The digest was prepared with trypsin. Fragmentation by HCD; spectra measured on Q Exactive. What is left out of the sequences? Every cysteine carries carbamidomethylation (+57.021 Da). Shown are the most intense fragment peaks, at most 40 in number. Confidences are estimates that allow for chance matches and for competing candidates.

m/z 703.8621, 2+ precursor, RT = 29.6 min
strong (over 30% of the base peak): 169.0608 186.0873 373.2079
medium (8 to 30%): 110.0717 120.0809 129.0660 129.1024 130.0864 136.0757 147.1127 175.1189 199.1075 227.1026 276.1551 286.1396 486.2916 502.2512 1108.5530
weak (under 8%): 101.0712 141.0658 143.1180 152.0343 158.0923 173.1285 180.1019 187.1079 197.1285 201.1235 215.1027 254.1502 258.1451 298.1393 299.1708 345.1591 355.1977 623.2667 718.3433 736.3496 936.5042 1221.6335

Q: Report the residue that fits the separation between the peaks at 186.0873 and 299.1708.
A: For a gap of 113.0835, the match is leucine or isoleucine (L/I), with residue mass 113.0841.

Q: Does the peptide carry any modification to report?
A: None to report.

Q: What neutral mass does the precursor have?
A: 1405.710 Da, where the mass equals 2 times (m/z − 1.00728).

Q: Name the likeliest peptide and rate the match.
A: {"GQIGDYSSLIPEK": "firm"}

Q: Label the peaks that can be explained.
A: 147.1127 = y1 +K | 276.1551 = y2 +E | 373.2079 = y3 +P | 486.2916 = y4 +I | 936.5042 = y8 | 1108.5530 = y10 +GD | 1221.6335 = y11 +I | 186.0873 = b2 +GQ | 299.1708 = b3 +I | 129.1024 = y1-H2O | 130.0864 = y1-NH3 | 258.1451 = y2-H2O | 355.1977 = y3-H2O | 169.0608 = b2-NH3 | 158.0923 = a2 | 173.1285 = internal SL-CO | 199.1075 = internal PE-CO | 201.1235 = internal SL | 227.1026 = internal PE | 286.1396 = internal IGD | 101.0712 = immonium Q | 136.0757 = immonium Y